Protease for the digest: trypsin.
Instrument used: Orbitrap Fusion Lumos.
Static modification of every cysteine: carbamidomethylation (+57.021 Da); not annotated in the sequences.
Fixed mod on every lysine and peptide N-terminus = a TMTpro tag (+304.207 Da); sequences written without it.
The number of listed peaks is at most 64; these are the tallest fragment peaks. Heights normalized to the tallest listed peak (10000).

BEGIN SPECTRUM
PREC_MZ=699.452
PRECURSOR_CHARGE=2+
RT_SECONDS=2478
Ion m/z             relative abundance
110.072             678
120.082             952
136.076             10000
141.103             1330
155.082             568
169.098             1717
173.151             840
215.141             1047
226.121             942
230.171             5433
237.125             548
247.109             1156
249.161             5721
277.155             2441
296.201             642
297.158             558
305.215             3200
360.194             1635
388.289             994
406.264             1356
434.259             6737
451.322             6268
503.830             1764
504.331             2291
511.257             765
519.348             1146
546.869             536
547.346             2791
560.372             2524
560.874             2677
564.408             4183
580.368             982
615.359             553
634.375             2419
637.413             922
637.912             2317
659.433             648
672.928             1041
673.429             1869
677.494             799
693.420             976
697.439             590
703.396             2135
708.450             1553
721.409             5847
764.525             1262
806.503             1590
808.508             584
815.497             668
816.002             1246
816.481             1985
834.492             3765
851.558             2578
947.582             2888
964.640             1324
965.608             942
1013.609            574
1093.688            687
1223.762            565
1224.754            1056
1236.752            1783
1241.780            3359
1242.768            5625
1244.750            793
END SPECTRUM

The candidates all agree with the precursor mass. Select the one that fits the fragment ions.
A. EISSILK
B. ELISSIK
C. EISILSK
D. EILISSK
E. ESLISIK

A, peptide EISSILK. Per candidate, the matched b and y ions number 12 for A, 8 for B, 8 for C, 6 for D and 8 for E.

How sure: high, 85%
Next best: ELSSILK - very low, 15%
Fragment matches (top candidate): {"tag ion": 305.215, "a1": 406.264, "b1": 434.259, "y1": 451.322, "a2": 519.348, "b2": 547.346, "y2": 564.408, "b3": 634.375, "y3": 677.494, "b4-H2O": 703.396, "b4": 721.409, "y4": 764.525, "a5": 806.503, "b5-H2O": 816.481, "b5": 834.492, "y5": 851.558, "b6": 947.582, "y6": 964.640}